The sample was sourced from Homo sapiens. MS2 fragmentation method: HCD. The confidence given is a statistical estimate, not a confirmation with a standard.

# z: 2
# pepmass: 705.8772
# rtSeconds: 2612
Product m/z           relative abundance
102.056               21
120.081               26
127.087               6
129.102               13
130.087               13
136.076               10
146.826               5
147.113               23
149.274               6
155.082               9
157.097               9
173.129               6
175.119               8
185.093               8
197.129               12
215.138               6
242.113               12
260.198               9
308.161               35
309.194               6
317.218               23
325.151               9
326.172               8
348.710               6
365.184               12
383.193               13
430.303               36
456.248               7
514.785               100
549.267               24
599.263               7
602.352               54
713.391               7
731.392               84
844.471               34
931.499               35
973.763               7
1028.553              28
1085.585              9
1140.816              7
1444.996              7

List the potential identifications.
[-17.0265]-QITGPSLEGDLGLK
Match confidence: firm

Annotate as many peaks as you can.
y1+: 147.113
y2+: 260.198
y3+: 317.218
y4+: 430.303
y6+: 602.352
y7+: 731.392
y8+: 844.471
y10+: 1028.553
y10++: 514.785
y11+: 1085.585
b3+: 326.172
b4+: 383.193
y1-H2O+: 129.102
y1-NH3+: 130.087
b3-H2O+: 308.161
b4-H2O+: 365.184
b6-H2O+: 549.267
a2+: 197.129
int. GP-CO: 127.087
int. GP: 155.082
int. PS-CO: 157.097
int. PS: 185.093
int. IT: 215.138
int. GPS: 242.113
int. PSLEGD: 599.263
imm(E): 102.056